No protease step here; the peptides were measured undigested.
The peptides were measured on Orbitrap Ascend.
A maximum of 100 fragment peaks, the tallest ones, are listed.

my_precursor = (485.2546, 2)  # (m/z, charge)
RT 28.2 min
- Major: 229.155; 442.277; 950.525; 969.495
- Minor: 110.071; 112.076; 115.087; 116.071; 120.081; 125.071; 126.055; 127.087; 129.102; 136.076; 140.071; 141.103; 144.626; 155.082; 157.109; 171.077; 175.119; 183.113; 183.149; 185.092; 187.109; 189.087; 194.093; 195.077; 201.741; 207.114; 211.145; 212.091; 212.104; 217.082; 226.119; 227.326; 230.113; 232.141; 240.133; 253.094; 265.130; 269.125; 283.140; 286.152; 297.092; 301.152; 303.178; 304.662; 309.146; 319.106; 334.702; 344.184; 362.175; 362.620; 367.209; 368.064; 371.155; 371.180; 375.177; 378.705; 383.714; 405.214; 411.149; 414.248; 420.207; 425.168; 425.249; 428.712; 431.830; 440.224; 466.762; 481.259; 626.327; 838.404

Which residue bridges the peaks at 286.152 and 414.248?
The spacing comes out at 128.096. That corresponds to lysine (K), residue mass 128.095.

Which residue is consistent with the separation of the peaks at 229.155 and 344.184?
The spacing of 115.029 matches aspartate (D), whose residue mass is 115.027.

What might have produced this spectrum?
{"REKPDDPL": 0.95}

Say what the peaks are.
211.145 -> y2-18; 229.155 -> y2; 269.125 -> b2-17; 286.152 -> b2; 304.662 -> b5-18^2; 344.184 -> y3; 362.175 -> b6-18^2; 371.180 -> b6^2; 414.248 -> b3; 425.168 -> int(PDDP); 626.327 -> b5; 838.404 -> b7

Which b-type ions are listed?
b2, b3, b5, b6 and b7.

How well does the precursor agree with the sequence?
The theoretical m/z is 485.2536, which gives an error of +2.0 ppm.

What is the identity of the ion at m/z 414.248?
m/z 414.248 corresponds to b3, i.e. the first 3 residues (REK), charge 1+.